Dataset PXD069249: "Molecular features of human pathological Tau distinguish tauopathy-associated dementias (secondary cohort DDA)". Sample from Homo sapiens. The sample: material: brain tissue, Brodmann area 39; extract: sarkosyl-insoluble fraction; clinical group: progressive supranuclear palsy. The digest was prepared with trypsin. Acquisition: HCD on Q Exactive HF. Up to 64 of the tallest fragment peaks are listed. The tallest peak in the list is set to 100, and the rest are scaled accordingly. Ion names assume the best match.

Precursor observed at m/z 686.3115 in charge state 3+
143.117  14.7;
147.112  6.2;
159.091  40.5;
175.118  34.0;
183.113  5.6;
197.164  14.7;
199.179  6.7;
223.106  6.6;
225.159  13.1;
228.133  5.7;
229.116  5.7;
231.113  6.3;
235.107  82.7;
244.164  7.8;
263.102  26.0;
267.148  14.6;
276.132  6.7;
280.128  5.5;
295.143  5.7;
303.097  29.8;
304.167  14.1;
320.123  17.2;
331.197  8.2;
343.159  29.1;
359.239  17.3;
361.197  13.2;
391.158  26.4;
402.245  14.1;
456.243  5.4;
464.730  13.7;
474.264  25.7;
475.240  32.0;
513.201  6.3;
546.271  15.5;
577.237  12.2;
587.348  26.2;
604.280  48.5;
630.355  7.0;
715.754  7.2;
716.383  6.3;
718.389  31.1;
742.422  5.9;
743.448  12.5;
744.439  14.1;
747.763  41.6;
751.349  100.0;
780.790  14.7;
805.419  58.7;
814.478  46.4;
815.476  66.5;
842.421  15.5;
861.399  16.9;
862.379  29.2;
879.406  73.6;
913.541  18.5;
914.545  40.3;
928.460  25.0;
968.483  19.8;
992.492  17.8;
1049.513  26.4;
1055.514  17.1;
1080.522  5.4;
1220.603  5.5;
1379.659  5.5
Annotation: {"imm. W": 159.091, "y1": 175.118, "a2": 235.107, "b2": 263.102, "FQ internal": 276.132, "y2": 361.197, "b3": 391.158, "y3": 475.240, "b4": 577.237, "y4": 604.280, "y5": 751.349, "y6-H2O": 861.399, "y6-NH3": 862.379, "y6": 879.406, "y7": 992.492, "y8": 1049.513}
Rank 1: DFQWTDNTGLQFENWR
Estimated confidence: 0.99
Formula: C93H125N25O29
Theoretical neutral mass: 2055.9075 Da
Intensity explained: 42%
Backbone bonds with an ion: 11 of 15
Organism: Homo sapiens
Neutral mass: 2055.913 Da
Residues whose order the peaks leave open: D1-F2, T5-T8
Likely interfering peptide: LDNLVAILDINR, charge 2, m/z 684.90; its peaks: b2 229.116, b3 343.159, y3 402.245, b4 456.243, y5 630.355, y7 814.478, y8 913.541